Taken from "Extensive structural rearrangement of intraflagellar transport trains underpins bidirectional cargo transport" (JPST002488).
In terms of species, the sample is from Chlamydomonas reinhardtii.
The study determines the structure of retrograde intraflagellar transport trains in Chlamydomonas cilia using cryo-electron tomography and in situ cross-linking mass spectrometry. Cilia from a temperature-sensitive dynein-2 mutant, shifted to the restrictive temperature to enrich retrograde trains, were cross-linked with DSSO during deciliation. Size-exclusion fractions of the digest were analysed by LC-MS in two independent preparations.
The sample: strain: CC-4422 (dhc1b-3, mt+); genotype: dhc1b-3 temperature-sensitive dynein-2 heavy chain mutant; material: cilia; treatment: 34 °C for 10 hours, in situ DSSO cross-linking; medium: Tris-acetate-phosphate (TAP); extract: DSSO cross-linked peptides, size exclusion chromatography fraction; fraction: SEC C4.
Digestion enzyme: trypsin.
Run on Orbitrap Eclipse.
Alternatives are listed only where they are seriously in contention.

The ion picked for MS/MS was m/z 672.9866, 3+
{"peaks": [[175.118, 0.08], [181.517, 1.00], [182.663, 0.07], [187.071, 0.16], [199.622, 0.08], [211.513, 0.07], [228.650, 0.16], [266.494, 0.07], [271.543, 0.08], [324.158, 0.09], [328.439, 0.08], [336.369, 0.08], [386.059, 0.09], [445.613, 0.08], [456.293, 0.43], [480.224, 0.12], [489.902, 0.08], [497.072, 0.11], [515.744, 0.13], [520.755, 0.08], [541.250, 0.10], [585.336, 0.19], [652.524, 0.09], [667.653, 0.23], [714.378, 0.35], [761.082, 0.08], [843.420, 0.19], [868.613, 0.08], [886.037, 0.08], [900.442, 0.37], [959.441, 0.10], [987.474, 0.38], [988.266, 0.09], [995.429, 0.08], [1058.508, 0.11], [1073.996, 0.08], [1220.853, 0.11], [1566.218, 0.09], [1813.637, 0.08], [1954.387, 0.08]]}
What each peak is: 456.293 y4; 987.474 y9; 900.442 y8; 714.378 y6; 585.336 y5; 843.420 y7; 187.071 internal-GE; 228.650 y4^2; 515.744 b11^2; 480.224 b10^2; 1058.508 y10; 959.441 b10; 175.118 y1; 520.755 y10-18^2
Best candidate: QKTATGGEGEASGEEEPALR
Probability: 0.90
PTMs: none | Elemental formula: C81H133N25O35 | Theoretical neutral mass: 2015.9396 Da | Precursor mass error: -0.8 ppm | Bond coverage: 8 of 19 | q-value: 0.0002 | Taxon: Chlamydomonas reinhardtii | Precursor neutral mass: 2015.938 Da